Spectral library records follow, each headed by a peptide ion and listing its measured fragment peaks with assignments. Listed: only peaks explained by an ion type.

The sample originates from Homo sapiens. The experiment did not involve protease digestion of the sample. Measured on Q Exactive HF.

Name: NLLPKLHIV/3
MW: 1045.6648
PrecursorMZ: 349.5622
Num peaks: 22
84.082 2 imm K-NH3
86.097 100 imm L/I
87.056 18 a1
118.087 13 y1
199.181 8 int LL-CO
200.140 13 a2
223.157 1 int LH-CO
226.156 4 int PK
227.177 2 int LL
228.135 2 b2
231.171 8 y2
251.151 8 int LH
364.236 4 int LHI
368.230 4 y3
379.247 2 int KLH
476.300 15 int PKLH
481.315 7 y4
492.331 4 int KLHI
589.384 22 int PKLHI
609.410 9 y5
706.463 34 y6
819.550 5 y7
Confidence in the match: 99%

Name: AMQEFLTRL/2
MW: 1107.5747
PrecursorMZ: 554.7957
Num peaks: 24
84.045 24 imm E-H2O
86.097 100 imm L/I
101.072 45 imm Q
102.056 5 imm E
104.054 16 imm M
120.081 31 imm F
132.102 21 y1
175.091 51 a2
187.145 10 int LT-CO
203.086 18 b2
215.140 6 int LT
258.109 10 int QE
260.107 5 int MQ
288.204 12 y2
331.145 4 b3
389.251 26 y3
405.177 4 int QEF
444.751 4 y7-H2O 2+
460.185 3 b4
502.336 30 y4
649.404 52 y5
778.447 66 y6
889.478 12 y7-NH3
906.506 55 y7
Confidence in the match: 99%

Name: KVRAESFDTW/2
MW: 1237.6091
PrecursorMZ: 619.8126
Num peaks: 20
120.081 13 imm F
159.092 28 imm W
199.072 2 int ES-H2O
205.098 56 y1
217.082 6 int ES
288.135 7 y2-H2O
306.145 39 y2
403.162 4 y3-H2O
584.352 13 b5
610.807 3 p-H2O 2+
653.373 5 b6-H2O
654.355 3 b6-NH3
671.384 4 b6
790.460 14 a7
818.453 15 b7
916.454 4 b8-NH3
933.479 100 b8
1016.520 24 b9-H2O
1034.527 30 b9
1110.519 4 y9
Confidence in the match: 99%